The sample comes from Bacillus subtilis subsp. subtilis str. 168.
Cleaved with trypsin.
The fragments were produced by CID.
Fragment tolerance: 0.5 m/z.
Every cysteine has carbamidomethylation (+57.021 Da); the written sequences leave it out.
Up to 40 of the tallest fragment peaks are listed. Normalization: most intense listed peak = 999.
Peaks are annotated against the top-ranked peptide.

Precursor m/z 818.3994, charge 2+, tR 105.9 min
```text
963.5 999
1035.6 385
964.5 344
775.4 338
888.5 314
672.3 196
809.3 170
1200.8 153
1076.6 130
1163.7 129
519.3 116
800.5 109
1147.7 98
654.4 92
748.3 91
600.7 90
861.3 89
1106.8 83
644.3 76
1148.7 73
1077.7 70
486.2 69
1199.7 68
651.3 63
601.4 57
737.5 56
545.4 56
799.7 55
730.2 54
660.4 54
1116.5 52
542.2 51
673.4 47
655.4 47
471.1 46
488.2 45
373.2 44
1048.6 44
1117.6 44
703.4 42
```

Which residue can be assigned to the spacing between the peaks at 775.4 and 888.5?
That is a gap of 113.1, so it matches leucine or isoleucine (L/I) (residue mass 113.1).

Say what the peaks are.
545.4	y5
601.4	b6
660.4	y6
730.2	b7-H2O
748.3	b7
775.4	y7
809.3	parent-H2O++
861.3	b8
888.5	y8
1035.6	y9
1106.8	y10
1163.7	y11

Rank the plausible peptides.
LDDEGAFIDDSIVAR [99%]